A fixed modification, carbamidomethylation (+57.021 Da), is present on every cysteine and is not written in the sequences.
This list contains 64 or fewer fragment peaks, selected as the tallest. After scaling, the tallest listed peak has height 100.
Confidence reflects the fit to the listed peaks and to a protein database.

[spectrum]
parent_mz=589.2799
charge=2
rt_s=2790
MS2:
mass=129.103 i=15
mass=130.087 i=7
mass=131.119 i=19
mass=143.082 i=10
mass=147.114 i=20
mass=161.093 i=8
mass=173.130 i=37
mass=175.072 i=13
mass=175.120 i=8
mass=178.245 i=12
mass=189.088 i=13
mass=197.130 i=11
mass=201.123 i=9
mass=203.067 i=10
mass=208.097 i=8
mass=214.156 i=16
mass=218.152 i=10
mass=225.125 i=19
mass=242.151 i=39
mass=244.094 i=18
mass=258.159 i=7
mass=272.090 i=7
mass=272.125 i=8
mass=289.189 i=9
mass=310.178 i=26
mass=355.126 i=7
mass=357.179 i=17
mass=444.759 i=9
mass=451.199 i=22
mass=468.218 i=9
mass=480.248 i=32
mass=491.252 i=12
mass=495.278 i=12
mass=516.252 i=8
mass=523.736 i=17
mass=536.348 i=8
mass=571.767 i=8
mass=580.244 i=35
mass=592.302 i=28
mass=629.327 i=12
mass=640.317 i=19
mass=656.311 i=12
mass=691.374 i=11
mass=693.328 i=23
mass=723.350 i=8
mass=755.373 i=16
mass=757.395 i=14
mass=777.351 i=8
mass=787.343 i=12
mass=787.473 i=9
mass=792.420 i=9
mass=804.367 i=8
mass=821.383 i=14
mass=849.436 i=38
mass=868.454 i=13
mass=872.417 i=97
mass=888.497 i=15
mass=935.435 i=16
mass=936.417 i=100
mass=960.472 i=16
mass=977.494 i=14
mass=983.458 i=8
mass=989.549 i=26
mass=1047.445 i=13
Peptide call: LQDQIEEM[Oxidation]R
Confidence in the match: very strong
Chemical formula: C47H80N14O19S
Calculated mass: 1176.5445 Da
Error: +0.6 ppm
Matched intensity: 40%
Cleavages seen: 6 of 8
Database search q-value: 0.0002
Source protein: Lamin-1 (lmn-1, Q21443)
Position in protein: 255-263
Measured neutral mass: 1176.545 Da
Order not shown by the fragments: L1-Q2, E7-M8
Peak assignments:
* 175.12 = y1
* 214.16 = a2
* 225.13 = b2-NH3
* 242.15 = b2
* 258.16 = y2-CH4SO
* 357.18 = b3
* 451.20 = y3
* 523.74 = y8-H2O^2+
* 580.24 = y4
* 629.33 = y5-CH4SO
* 693.33 = y5
* 804.37 = y6-NH3
* 821.38 = y6
* 872.42 = y7-CH4SO
* 936.42 = y7
* 1047.45 = y8-NH3

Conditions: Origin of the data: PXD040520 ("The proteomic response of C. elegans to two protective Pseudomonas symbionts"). The biological source of the sample is Caenorhabditis elegans. Conditions of this sample: material: whole body; genotype: wild type; treatment: Pseudomonas lurida MYb11; time: 12 h post L4 (young adult); medium: peptone-free medium plates. Proteins were digested with trypsin. Acquisition: HCD on Orbitrap Fusion Lumos.